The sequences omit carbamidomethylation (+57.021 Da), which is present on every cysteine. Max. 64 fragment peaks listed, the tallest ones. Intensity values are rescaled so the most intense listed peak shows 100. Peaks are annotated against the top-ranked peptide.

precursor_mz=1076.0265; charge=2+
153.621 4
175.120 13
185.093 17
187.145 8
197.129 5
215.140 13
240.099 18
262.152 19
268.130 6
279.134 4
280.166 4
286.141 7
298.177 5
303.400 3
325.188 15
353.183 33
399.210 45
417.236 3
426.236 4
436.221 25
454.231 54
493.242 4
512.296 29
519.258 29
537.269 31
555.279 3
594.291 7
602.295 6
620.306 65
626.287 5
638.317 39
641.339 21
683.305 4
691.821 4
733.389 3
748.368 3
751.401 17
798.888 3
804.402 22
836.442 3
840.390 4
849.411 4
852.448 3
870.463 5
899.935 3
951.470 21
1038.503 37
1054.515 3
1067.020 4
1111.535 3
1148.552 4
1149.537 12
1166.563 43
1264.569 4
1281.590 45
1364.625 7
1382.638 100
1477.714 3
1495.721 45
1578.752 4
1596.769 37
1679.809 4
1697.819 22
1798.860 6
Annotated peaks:
| m/z | ion |
|---|---|
| 175.12 | y1 +R |
| 262.15 | y2 +S |
| 399.21 | y3 +H |
| 512.30 | y4 +I |
| 641.34 | y5 +E |
| 804.40 | y6 +Y |
| 951.47 | y7 +F |
| 1038.50 | y8 +S |
| 1166.56 | y9 +Q |
| 1281.59 | y10 +D |
| 1382.64 | y11 +T |
| 691.82 | y11 2+ |
| 1495.72 | y12 +L |
| 748.37 | y12 2+ |
| 1596.77 | y13 +T |
| 798.89 | y13 2+ |
| 1697.82 | y14 +T |
| 849.41 | y14 2+ |
| 1798.86 | y15 +T |
| 899.94 | y15 2+ |
| 240.10 | b2 +[Gln->pyro-Glu]-QQ |
| 353.18 | b3 +L |
| 454.23 | b4 +T |
| 555.28 | b5 +T |
| 870.46 | b8 +TLT |
| 1148.55 | y9-H2O |
| 1149.54 | y9-NH3 |
| 1264.57 | y10-NH3 |
| 1364.63 | y11-H2O |
| 683.31 | y11-NH3 2+ |
| 1477.71 | y12-H2O |
| 1578.75 | y13-H2O |
| 1679.81 | y14-H2O |
| 436.22 | b4-H2O |
| 537.27 | b5-H2O |
| 638.32 | b6-H2O |
| 751.40 | b7-H2O |
| 852.45 | b8-H2O |
| 325.19 | a3 |
| 426.24 | a4 |
| 1067.02 | parent-H2O 2+ |
| 187.15 | internal LT-CO |
| 197.13 | internal LT-H2O |
| 215.14 | internal LT |
| 417.24 | internal LTTT |
Best hit: [Gln->pyro-Glu]-QQLTTTLTDQSFYEIHSR
Certainty: 0.99
Runners-up: none close
Elemental formula: C94H143N25O33; Precursor error: +4.8 ppm; Matched intensity: 82%; Cleavages seen: 16 of 17; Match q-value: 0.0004; Measured neutral mass: 2150.038 Da

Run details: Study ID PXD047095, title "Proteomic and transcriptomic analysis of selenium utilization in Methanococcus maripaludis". Sample from Methanococcus maripaludis. Protease used: trypsin. Peptides were fragmented with HCD and the spectra were recorded on Q Exactive.